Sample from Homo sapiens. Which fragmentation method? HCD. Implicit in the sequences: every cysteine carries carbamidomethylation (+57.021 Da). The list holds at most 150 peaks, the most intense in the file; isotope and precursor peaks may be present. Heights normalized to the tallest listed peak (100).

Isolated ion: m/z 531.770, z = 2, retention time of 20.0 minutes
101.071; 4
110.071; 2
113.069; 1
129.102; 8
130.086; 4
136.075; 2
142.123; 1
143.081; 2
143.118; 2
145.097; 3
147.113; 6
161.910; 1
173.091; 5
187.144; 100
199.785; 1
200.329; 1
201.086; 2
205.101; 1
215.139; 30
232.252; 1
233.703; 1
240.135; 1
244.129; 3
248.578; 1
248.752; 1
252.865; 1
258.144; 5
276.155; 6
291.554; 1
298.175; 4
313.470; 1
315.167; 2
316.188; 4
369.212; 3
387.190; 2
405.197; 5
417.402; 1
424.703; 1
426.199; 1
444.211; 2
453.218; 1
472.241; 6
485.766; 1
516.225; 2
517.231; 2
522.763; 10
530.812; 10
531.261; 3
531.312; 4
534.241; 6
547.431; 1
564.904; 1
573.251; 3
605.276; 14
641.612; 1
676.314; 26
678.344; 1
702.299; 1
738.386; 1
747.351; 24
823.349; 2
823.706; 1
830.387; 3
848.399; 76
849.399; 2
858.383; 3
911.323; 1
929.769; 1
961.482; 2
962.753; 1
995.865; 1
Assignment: TLTAAAEEEK
Posterior probability: 99%
Mods: none; Elemental formula: C44H75N11O19; Monoisotopic mass: 1061.5241 Da; Explained intensity: 84%; Bonds covered: 9 of 9; Taxon: Homo sapiens; Stretches of unproven order: none
Peaks accounted for: 129.102 y1-H2O | 130.086 y1-NH3 | 143.081 int AA | 145.097 int TA-CO | 147.113 y1 | 173.091 int TA | 187.144 a2 | 201.086 int AE | 215.139 b2 | 244.129 int TAA | 258.144 y2-H2O | 276.155 y2 | 298.175 b3-H2O | 315.167 int TAAA | 316.188 b3 | 369.212 b4-H2O | 387.190 y3-H2O | 405.197 y3 | 424.703 y8²⁺ | 472.241 y9-H2O²⁺ | 516.225 y4-H2O | 522.763 parent-H2O²⁺ | 534.241 y4 | 605.276 y5 | 676.314 y6 | 747.351 y7 | 830.387 y8-H2O | 848.399 y8 | 849.399 y8 iso1 | 961.482 y9